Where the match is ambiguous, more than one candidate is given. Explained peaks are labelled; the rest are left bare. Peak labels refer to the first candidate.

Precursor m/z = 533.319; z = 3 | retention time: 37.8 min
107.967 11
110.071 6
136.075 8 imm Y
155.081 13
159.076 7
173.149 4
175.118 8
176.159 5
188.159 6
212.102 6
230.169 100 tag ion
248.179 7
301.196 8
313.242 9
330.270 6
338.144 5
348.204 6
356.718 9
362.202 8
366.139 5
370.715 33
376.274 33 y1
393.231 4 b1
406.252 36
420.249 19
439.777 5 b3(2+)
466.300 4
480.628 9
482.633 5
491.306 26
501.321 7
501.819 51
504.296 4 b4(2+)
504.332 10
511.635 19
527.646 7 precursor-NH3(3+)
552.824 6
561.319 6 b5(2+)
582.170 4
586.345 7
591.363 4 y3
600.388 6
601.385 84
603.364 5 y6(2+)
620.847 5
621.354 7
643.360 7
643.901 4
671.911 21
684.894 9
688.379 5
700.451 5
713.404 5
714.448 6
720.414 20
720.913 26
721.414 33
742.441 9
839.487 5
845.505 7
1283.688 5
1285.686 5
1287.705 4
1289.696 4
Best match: (tmt)-YK(tmt)QENTK(tmt) (90%)
Calculated mass: 1596.9444 Da
Intensity explained: 22%
Cleavages seen: 5 of 6
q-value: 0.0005
Protein match: Rab3 GTPase-activating protein non-catalytic subunit (Rab3gap2, Q8BMG7)
Protein positions: 687-693
Order not shown by the fragments: K2-Q3

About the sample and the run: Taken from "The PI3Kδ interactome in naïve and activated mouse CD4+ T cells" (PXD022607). The biological material was derived from Mus musculus. Conditions of this sample: material: CD4+ T cell blasts; extract: streptavidin affinity purification; mixed: p110δ-AviTag vs control pull-down, unstimulated vs TCR-stimulated. The digestion used trypsin. These are HCD spectra acquired on Q Exactive Plus.